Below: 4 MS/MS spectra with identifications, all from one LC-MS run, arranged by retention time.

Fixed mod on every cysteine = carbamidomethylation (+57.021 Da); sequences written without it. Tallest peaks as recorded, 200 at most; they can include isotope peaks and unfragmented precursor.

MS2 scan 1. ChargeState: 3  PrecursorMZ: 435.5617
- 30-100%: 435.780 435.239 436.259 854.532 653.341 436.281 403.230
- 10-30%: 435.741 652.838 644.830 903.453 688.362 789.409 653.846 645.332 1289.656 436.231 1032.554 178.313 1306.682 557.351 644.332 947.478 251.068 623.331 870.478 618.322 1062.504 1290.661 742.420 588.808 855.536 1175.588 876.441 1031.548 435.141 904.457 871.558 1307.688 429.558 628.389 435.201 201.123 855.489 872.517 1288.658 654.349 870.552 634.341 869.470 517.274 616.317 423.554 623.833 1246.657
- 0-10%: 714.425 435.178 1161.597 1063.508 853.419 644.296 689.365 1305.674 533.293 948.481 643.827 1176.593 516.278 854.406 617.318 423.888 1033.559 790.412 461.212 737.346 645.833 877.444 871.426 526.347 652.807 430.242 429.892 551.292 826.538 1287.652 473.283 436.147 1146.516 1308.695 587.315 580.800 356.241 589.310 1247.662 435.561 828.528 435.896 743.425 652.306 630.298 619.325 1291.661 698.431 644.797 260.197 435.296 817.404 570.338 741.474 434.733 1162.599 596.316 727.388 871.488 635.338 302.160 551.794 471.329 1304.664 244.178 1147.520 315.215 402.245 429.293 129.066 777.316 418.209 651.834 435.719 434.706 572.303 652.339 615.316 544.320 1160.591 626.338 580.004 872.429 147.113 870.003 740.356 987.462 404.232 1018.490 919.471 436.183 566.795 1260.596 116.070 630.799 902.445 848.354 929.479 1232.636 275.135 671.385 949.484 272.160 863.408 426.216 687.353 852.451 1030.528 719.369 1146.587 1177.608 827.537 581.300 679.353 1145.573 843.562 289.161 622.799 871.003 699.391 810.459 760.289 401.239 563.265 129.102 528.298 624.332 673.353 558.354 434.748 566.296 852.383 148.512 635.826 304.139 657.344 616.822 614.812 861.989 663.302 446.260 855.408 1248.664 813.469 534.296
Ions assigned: 147.113: y1, 260.197: y2, 446.260: y4, 533.293: y5, 634.341: y6, 919.471: y9, 588.808: y11++, 244.178: z2, 430.242: z4, 517.274: z5, 618.322: z6, 719.369: z7, 903.453: z9, 1031.548: z10, 516.278: z10++, 1160.591: z11, 580.800: z11++, 616.317: z12++, 129.066: b2, 275.135: c3, 403.230: c4, 587.315: c6, 688.362: c7, 789.409: c8, 876.441: c9, 947.478: c10, 1062.504: c11, 1175.588: c12, 129.102: y1-H2O, 902.445: y9-NH3, 615.316: y12-H2O++, 619.325: z6+H, 904.457: z9+H, 1032.554: z10+H, 1161.597: z11+H, 1232.636: z12+H, 687.353: c7-H, 429.558: p-H2O+++, 435.561: p+++, 652.838: p++, 1304.664: p, 404.232: c4 13C, 429.892: p-H2O+++ 13C, 534.296: y5 13C, 581.300: z11++ 13C, 589.310: y11++ 13C, 616.822: z12++ 13C, 653.341: p++ 13C, 653.846: p++ 13C2, 654.349: p++ 13C3, 689.365: c7 13C, 790.412: c8 13C, 877.444: c9 13C, 948.481: c10 13C, 949.484: c10 13C2, 1033.559: z10+H 13C, 1063.508: c11 13C, 1162.599: z11+H 13C, 1176.593: c12 13C
Best candidate: GAEKSPTTSADLK (high, 99%)
Cleavages seen: 11 of 12 | Protein match: Breast carcinoma-amplified sequence 1 (BCAS1, O75363) | Taxon: Homo sapiens

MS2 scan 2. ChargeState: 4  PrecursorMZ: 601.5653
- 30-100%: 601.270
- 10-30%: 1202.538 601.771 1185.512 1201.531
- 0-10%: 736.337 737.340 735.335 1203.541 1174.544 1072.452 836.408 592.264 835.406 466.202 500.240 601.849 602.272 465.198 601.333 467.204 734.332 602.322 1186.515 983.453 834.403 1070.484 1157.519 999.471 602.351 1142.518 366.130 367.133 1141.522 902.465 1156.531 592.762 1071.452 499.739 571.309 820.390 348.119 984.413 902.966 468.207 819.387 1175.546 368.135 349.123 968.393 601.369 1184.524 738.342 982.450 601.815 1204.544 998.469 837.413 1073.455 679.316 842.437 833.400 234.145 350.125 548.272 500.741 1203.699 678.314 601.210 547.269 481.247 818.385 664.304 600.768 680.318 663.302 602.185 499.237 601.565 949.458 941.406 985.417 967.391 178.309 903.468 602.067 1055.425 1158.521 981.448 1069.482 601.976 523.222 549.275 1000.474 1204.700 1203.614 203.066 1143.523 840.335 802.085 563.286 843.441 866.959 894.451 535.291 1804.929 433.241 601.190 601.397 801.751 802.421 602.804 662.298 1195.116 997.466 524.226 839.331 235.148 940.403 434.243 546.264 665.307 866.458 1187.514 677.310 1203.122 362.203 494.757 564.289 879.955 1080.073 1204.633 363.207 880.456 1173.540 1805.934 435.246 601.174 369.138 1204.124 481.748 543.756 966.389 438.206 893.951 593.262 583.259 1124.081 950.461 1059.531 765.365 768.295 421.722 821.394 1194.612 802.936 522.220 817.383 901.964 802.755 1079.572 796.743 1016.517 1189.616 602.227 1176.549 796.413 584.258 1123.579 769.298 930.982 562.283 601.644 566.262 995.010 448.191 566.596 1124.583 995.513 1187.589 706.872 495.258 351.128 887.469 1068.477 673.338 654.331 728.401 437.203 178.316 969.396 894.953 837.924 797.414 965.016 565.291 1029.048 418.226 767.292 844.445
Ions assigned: 673.338: z5, 887.469: z7, 1016.517: z8, 728.401: z12++, 949.458: c8, 866.458: c15++, 930.982: c16++, 995.010: c17++, 1059.531: c18++, 1123.579: c19++, 601.565: p++++, 801.751: p+++, 601.815: p++++ 13C, 602.067: p++++ 13C2, 802.085: p+++ 13C, 802.421: p+++ 13C2, 802.755: p+++ 13C3, 866.959: c15++ 13C, 950.461: c8 13C, 995.513: c17++ 13C, 1124.081: c19++ 13C, 1124.583: c19++ 13C2
Best candidate: TETQEKNTLPTKETIEQEKR (fairly high, 90%)
Cleavages seen: 8 of 19 | Protein match: Thymosin beta-10 (TMSB10, P63313) | Taxon: Homo sapiens

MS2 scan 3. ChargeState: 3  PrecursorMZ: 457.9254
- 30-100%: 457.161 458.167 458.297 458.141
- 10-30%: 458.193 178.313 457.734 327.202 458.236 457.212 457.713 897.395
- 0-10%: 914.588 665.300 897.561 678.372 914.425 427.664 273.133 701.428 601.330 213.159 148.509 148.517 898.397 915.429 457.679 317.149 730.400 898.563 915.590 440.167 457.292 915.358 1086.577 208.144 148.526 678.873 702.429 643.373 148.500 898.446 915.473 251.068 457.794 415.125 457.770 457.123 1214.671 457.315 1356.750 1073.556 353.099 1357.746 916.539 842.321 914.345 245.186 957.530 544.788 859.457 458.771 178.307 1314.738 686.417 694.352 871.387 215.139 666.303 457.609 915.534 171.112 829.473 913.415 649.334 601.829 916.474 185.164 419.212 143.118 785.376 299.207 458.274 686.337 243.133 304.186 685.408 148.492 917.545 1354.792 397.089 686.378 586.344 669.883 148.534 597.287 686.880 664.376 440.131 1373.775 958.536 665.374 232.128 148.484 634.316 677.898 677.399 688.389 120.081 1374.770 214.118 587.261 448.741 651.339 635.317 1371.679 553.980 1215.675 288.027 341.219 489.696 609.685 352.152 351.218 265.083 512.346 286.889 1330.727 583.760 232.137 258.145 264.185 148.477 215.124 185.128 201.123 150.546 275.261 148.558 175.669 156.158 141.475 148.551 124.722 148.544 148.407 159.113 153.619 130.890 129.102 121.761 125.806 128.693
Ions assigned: 544.788: y9++, 601.330: y10++, 1314.738: y11, 171.112: b2, 643.373: c6, 730.400: c7, 829.473: c8, 957.530: c9, 1086.577: c10, 1214.671: c11, 859.457: z7+H, 1073.556: z9+H, 143.118: a2, 686.378: p++, 601.829: y10++ 13C, 686.880: p++ 13C, 958.536: c9 13C, 1215.675: c11 13C
Best candidate: GILDVQSVQEKR (fairly high, 90%)
Cleavages seen: 9 of 11 | Protein match: Small VCP/p97-interacting protein (SVIP, Q8NHG7) | Taxon: Homo sapiens

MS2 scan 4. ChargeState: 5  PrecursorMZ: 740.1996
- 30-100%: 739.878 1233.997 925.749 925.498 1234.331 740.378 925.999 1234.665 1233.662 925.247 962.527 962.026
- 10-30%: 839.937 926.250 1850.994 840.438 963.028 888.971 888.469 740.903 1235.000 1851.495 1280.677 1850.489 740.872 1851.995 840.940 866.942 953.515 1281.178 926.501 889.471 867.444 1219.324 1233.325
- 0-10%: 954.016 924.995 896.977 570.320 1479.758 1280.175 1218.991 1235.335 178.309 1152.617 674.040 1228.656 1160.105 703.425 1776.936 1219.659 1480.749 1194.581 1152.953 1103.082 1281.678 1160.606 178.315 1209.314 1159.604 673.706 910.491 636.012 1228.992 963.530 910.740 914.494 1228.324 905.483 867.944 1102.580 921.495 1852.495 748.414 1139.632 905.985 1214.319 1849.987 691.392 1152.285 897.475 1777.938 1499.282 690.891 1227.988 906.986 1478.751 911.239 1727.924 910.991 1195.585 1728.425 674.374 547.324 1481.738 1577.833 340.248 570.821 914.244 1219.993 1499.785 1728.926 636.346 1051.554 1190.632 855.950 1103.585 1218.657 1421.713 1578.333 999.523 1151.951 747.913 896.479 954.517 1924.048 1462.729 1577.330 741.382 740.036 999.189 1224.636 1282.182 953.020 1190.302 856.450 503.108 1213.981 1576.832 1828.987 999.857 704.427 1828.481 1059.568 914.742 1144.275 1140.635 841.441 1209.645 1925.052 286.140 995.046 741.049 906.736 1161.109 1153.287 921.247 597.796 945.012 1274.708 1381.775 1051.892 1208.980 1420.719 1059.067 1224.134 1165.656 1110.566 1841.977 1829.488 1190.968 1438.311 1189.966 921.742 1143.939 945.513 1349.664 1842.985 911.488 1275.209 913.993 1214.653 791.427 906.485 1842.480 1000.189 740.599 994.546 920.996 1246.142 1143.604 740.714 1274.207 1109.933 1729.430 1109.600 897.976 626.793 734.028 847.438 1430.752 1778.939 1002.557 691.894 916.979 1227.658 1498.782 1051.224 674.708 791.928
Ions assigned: 839.937: y17++, 896.479: y18++, 953.020: y19++, 1002.557: y20++, 888.469: z18++, 945.012: z19++, 994.546: z20++, 1059.067: z21++, 1102.580: z22++, 1159.604: z23++, 1280.175: z26++, 999.189: z30+++, 1051.224: z31+++, 847.438: b16++, 896.977: b17++, 953.515: b18++, 636.012: b18+++, 673.706: b19+++, 547.324: c5, 703.425: c6, 1139.632: c10, 570.320: c10++, 690.891: c13++, 747.913: c14++, 791.427: c15++, 855.950: c16++, 905.483: c17++, 962.026: c18++, 1274.207: c24++, 1151.951: c34+++, 1189.966: c35+++, 1776.936: z18+H, 924.995: p++++, 570.821: c10++ 13C, 636.346: b18+++ 13C, 674.040: b19+++ 13C, 674.374: b19+++ 13C2, 674.708: b19+++ 13C3, 691.392: c13++ 13C, 691.894: c13++ 13C2, 704.427: c6 13C, 748.414: c14++ 13C, 791.928: c15++ 13C, 840.438: y17++ 13C, 840.940: y17++ 13C2, 841.441: y17++ 13C3, 856.450: c16++ 13C, 888.971: z18++ 13C, 889.471: z18++ 13C2, 897.475: b17++ 13C, 897.976: b17++ 13C2, 905.985: c17++ 13C, 906.485: c17++ 13C2, 906.986: c17++ 13C3, 925.247: p++++ 13C, 925.498: p++++ 13C2, 925.749: p++++ 13C3, 945.513: z19++ 13C, 954.016: b18++ 13C, 954.517: b18++ 13C2, 962.527: c18++ 13C, 963.028: c18++ 13C2, 963.530: c18++ 13C3, 995.046: z20++ 13C, 999.523: z30+++ 13C, 999.857: z30+++ 13C2, 1000.189: z30+++ 13C3, 1051.554: z31+++ 13C, 1051.892: z31+++ 13C2, 1059.568: z21++ 13C, 1103.082: z22++ 13C, 1103.585: z22++ 13C2, 1140.635: c10 13C, 1152.285: c34+++ 13C, 1152.617: c34+++ 13C2, 1152.953: c34+++ 13C3, 1160.105: z23++ 13C, 1160.606: z23++ 13C2, 1161.109: z23++ 13C3, 1190.302: c35+++ 13C, 1190.632: c35+++ 13C2, 1190.968: c35+++ 13C3, 1274.708: c24++ 13C, 1275.209: c24++ 13C2, 1280.677: z26++ 13C, 1281.178: z26++ 13C2, 1281.678: z26++ 13C3, 1777.938: z18+H 13C, 1778.939: z18+H 13C2
Best candidate: GVPLYRHIADLAGNSEVILPVPAFNVINGGSHAGNK (fairly high, 90%)
Cleavages seen: 13 of 35 | Protein match: Alpha-enolase (ENO1, P06733) | Taxon: Homo sapiens

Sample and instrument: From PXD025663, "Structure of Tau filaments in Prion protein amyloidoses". Species sampled: Homo sapiens. The sample: material: frontal cortex; clinical group: Alzheimer disease; extract: sarkosyl-insoluble Tau fraction. Cleaved with trypsin. Mass spectrometer Orbitrap Fusion Lumos, fragmentation EThcD.